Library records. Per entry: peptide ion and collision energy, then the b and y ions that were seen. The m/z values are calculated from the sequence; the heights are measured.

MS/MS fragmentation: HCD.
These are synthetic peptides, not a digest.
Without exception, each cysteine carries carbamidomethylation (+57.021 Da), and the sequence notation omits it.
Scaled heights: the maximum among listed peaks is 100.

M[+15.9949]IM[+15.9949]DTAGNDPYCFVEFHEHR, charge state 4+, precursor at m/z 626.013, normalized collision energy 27
760.841	100 [y11++],
507.563	72 [y11+++],
630.783	41 [y9++],
712.314	34 [y10++],
818.354	17 [y12++],
624.237	16 [b5],
550.767	14 [y8++],
695.274	11 [b6],
752.295	10 [b7],
312.178	8 [y2],
545.905	8 [y12+++],
261.127	8 [b2],
854.390	8 [y6],
578.279	7 [y4],
408.162	7 [b3],
981.365	7 [b9],
175.119	6 [y1],
523.189	6 [b4],
903.886	6 [y14++],
725.348	6 [y5],
953.459	6 [y7],
477.233	5 [y7++],
441.220	5 [y3],
875.376	5 [y13++],
1100.527	4 [y8],
363.178	4 [y5++],
866.338	3 [b8],
420.857	3 [y9+++],
1260.558	2 [y9],
427.699	2 [y6++],
289.643	1 [y4++],
475.212	1 [y10+++],
939.405	1 [y15++]

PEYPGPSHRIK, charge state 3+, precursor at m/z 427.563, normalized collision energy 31
446.262	100 [y8++],
147.113	68 [y1],
527.793	37 [y9++],
227.103	35 [b2],
397.735	18 [y7++],
369.224	16 [y6++],
390.166	14 [b3],
640.389	14 [y5],
794.463	13 [y7],
592.315	13 [y10++],
891.516	12 [y8],
544.240	11 [b5],
553.357	9 [y4],
737.442	7 [y6]

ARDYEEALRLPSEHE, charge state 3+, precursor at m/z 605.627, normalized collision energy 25
765.881	100 [b13++],
285.119	33 [y2],
526.280	21 [y9++],
590.801	14 [y10++],
148.060	14 [y1],
834.410	13 [b14++],
609.317	9 [b10++],
552.775	9 [b9++],
598.247	8 [y5],
635.278	7 [b5],
764.321	7 [b6],
701.360	6 [b12++],
794.368	5 [y13++],
736.854	3 [y12++],
343.172	3 [b3],
228.146	3 [b2],
711.331	3 [y6],
414.162	2 [y3],
657.844	1 [b11++]

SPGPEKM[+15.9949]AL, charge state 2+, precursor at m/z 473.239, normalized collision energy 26
429.723	100 [y8++],
761.386	67 [y7],
381.197	44 [y7++],
407.692	42 [b8++],
185.092	33 [b2],
704.365	30 [y6],
814.376	25 [b8],
242.114	18 [b3],
132.102	16 [y1],
203.139	12 [y2],
596.304	12 [b6],
352.686	12 [y6++],
743.339	9 [b7],
478.269	8 [y4],
607.312	6 [y5],
372.173	6 [b7++],
350.174	5 [y3],
468.209	3 [b5],
858.439	2 [y8]

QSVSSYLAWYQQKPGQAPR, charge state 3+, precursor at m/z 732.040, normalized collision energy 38
625.342	100 [y6],
753.437	25 [y7],
175.119	23 [y1],
1172.617	22 [y10],
1009.554	21 [y9],
881.495	20 [y8],
216.098	14 [b2],
1358.696	14 [y11],
272.172	10 [y2],
343.209	9 [y3],
715.370	9 [y12++],
1429.734	8 [y12],
528.289	7 [y5],
315.166	6 [b3],
679.852	5 [y11++],
586.812	4 [y10++]

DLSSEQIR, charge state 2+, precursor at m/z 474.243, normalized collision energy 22
719.368	100 [y6],
229.118	49 [b2],
632.336	24 [y5],
360.188	10 [y6++],
316.150	9 [b3],
545.304	9 [y4],
416.262	6 [y3],
175.119	5 [y1],
288.203	3 [y2],
416.730	2 [y7++],
316.672	1 [y5++],
773.368	1 [b7],
660.284	1 [b6],
532.225	1 [b5],
403.182	1 [b4],
273.156	1 [y4++],
832.452	1 [y7]

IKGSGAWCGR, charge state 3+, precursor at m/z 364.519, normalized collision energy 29
392.171	100 [y3],
232.140	30 [y2],
578.250	29 [y4],
175.119	18 [y1],
514.298	10 [b6],
850.362	5 [y8],
443.261	4 [b5],
196.589	3 [y3++],
289.629	3 [y4++],
489.732	2 [y9++],
706.309	2 [y6],
242.186	2 [b2],
793.341	1 [y7]

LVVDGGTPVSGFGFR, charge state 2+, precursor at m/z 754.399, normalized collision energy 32
866.452	100 [y8],
213.160	52 [b2],
1196.569	49 [y12],
1081.542	37 [y11],
1295.638	35 [y13],
670.331	15 [y6],
1024.521	14 [y10],
967.500	10 [y9],
583.299	7 [y5],
433.730	6 [y8++],
175.119	6 [y1],
379.209	4 [y3],
769.399	4 [y7],
312.228	3 [b3],
526.277	2 [y4],
427.255	2 [b4],
385.203	2 [y7++],
642.346	1 [b7],
484.253	1 [y9++],
322.187	1 [y2],
1394.706	1 [y14]

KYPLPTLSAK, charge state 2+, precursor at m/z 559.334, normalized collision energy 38
616.366	100 [y6],
826.503	43 [y8],
305.182	15 [y3],
729.451	12 [y7],
418.266	11 [y4],
292.166	10 [b2],
147.113	8 [y1],
519.314	6 [y5],
989.567	6 [y9],
308.687	4 [y6++],
218.150	4 [y2],
599.355	2 [b5],
413.755	1 [y8++],
502.302	1 [b4],
971.556	1 [b9],
365.229	1 [y7++],
389.218	1 [b3],
900.519	1 [b8]

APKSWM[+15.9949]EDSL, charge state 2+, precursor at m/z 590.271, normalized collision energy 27
219.134	100 [y2],
524.724	89 [b9++],
961.408	78 [b8],
554.753	76 [y9++],
481.208	66 [b8++],
1048.440	46 [b9],
132.102	45 [y1],
717.339	40 [b6],
846.381	34 [b7],
297.192	31 [b3],
1011.445	27 [y8],
169.097	22 [b2],
570.303	20 [b5],
610.239	15 [y5],
384.224	13 [b4],
463.203	12 [y4],
423.694	10 [b7++],
1108.498	10 [y9],
334.161	10 [y3],
883.350	9 [y7],
359.173	5 [b6++],
796.318	5 [y6],
506.226	1 [y8++]

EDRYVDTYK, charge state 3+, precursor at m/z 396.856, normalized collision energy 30
526.251	100 [y4],
147.113	69 [y1],
310.176	66 [y2],
411.224	48 [y3],
401.178	23 [b3],
564.241	16 [b4],
530.259	11 [y8++],
625.319	7 [y5],
472.745	6 [y7++],
778.337	4 [b6],
663.310	3 [b5],
206.116	1 [y3++],
788.383	1 [y6]

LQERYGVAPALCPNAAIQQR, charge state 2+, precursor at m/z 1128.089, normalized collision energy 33
942.997	100 [y17++],
1338.695	95 [y12],
175.119	64 [y1],
917.484	58 [b8],
897.490	50 [y8],
527.294	43 [b4],
1057.521	34 [y9],
1358.688	29 [b12],
1409.732	28 [y13],
1198.658	28 [b11],
1170.605	24 [y10],
846.447	20 [b7],
242.150	19 [b2],
1565.822	17 [y15],
686.394	16 [y6],
820.914	16 [b15++],
431.236	14 [y3],
1007.518	14 [y18++],
856.433	12 [b16++],
1085.574	9 [b10],
615.357	8 [y5],
544.320	7 [y4],
1241.642	6 [y11],
303.178	6 [y2],
690.357	5 [b5],
1728.885	5 [y16],
371.193	5 [b3],
747.378	5 [b6],
1569.784	5 [b14]

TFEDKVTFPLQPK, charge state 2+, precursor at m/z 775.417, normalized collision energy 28
244.166	100 [y2],
830.477	59 [y7],
582.361	51 [y5],
929.545	47 [y8],
720.356	39 [b6],
1306.668	28 [b11],
249.123	27 [b2],
968.472	26 [b8],
729.429	21 [y6],
651.359	17 [y11++],
493.193	15 [b4],
621.288	14 [b5],
1057.641	13 [y9],
821.404	11 [b7],
1172.667	11 [y10],
586.837	11 [y10++],
378.166	11 [b3],
1301.710	9 [y11],
529.324	9 [y9++],
1178.609	8 [b10],
724.893	8 [y12++],
372.224	7 [y3],
147.113	5 [y1],
533.266	3 [b9++],
485.308	1 [y4]